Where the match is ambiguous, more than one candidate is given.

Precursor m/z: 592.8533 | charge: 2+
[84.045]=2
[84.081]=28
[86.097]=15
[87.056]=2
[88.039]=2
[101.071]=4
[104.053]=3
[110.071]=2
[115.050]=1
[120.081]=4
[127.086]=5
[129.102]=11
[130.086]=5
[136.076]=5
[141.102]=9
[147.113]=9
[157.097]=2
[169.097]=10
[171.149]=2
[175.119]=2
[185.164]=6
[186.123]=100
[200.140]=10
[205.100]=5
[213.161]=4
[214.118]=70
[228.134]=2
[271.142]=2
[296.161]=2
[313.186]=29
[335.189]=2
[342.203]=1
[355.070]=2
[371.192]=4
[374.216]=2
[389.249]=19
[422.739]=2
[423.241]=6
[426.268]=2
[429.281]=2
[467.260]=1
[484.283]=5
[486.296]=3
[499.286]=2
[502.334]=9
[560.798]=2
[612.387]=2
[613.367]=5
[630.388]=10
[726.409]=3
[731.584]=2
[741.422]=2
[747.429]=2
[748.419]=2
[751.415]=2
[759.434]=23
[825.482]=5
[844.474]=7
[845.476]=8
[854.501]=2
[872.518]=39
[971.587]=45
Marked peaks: 186.123 -> a2; 214.118 -> b2; 971.587 -> y7; 872.518 -> y6; 313.186 -> b3; 84.081 -> imm. K-NH3; 759.434 -> y5; 389.249 -> y2; 86.097 -> imm. L/I; 129.102 -> y1-H2O; 630.388 -> y4; 502.334 -> y3; 147.113 -> y1; 185.164 -> internal-VL-CO; 613.367 -> y4-NH3; 130.086 -> y1-NH3; 484.283 -> internal-QLK(+114.04); 101.071 -> imm. Q; 371.192 -> internal-LEQ; 213.161 -> internal-VL; 486.296 -> y7++; 87.056 -> a1; 296.161 -> b3-NH3; 84.045 -> imm. E-H2O; 741.422 -> y5-H2O; 854.501 -> y6-H2O; 426.268 -> b4; 342.203 -> internal-VLE
Peptide matches:
* NVVLEQLK(+114.04)K (99%)
Modifications: a diglycine remnant of ubiquitin on K8; Theoretical neutral mass: 1183.6925 Da; Mass error: -0.4 ppm; Matched intensity: 79%; Cleavages seen: 7 of 8; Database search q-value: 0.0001; Source protein: Helicase-like transcription factor (Hltf, Q6PCN7); Position in protein: 158-166; Order taken from the database: N1-V2

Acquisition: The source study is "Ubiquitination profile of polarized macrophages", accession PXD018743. Material from Mus musculus was analysed. Experimental condition: material: macrophages; treatment: lipopolysaccharide; extract: K-ε-GG ubiquitin remnant peptide enrichment. Cleavage enzyme: trypsin. Instrument: Q Exactive; fragmentation: HCD.